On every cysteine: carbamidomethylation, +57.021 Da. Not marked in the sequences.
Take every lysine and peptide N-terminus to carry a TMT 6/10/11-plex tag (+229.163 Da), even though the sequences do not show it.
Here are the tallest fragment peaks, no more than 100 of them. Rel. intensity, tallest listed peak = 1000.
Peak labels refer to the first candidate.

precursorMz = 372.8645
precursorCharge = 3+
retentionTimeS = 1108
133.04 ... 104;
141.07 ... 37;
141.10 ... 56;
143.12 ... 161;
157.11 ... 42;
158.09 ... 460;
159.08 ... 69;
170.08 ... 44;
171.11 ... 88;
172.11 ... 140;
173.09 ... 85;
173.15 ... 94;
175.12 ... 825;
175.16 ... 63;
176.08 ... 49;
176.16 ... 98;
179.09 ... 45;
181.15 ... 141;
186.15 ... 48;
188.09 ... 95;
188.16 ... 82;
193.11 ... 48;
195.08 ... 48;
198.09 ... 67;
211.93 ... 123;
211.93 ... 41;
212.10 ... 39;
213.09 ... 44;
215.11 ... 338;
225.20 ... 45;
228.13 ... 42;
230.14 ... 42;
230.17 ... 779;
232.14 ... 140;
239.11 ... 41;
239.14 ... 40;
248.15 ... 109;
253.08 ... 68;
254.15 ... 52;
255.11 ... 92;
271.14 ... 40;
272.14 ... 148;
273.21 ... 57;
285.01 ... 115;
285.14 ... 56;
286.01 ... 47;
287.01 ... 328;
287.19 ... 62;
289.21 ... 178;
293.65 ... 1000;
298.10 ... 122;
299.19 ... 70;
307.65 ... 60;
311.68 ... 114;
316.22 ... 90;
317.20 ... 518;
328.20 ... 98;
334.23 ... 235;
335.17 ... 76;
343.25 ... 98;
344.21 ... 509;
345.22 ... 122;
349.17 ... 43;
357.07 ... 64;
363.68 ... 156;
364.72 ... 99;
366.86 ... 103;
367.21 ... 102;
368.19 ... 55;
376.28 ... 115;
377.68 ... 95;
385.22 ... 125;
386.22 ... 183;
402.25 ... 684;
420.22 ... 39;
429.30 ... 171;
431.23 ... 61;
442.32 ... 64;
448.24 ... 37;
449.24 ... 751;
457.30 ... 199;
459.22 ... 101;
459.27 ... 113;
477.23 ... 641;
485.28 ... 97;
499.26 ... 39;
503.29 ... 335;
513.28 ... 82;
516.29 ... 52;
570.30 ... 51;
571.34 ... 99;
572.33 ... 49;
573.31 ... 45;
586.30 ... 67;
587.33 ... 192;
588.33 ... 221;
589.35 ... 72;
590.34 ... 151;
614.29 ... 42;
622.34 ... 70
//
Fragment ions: 175.12 is y1 +R, 232.14 is y2 +G, 345.22 is y3 +L, 402.25 is y4 +G, 503.29 is y5 +T, 317.20 is b1 +S, 477.23 is b2 +C, 614.29 is b3 +H, 307.65 is b3^2, 157.11 is y1-H2O, 158.09 is y1-NH3, 215.11 is y2-NH3, 328.20 is y3-NH3, 385.22 is y4-NH3, 485.28 is y5-H2O, 622.34 is y6-H2O, 311.68 is y6-H2O^2, 459.22 is b2-H2O, 349.17 is b4-H2O^2, 377.68 is b5-H2O^2, 289.21 is a1, 449.24 is a2, 586.30 is a3, 366.86 is p-H2O^3, 141.07 is internal-TG-H2O, 143.12 is internal-GL-CO, 159.08 is internal-TG, 171.11 is internal-GL, 228.13 is internal-GLG, 239.11 is internal-HT, 298.10 is internal-CH, 133.04 is imm C(cam), 230.17 is whole tag
First choice: SCHTGLGR
Confidence in the match: very high
Precursor error: +0.7 ppm
Explained intensity: 51%
Residues the ladder does not order: none

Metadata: In terms of species, the sample is from Mus musculus. Recorded for this sample: material: liver. The protease here was trypsin. Instrument used: Q Exactive HF.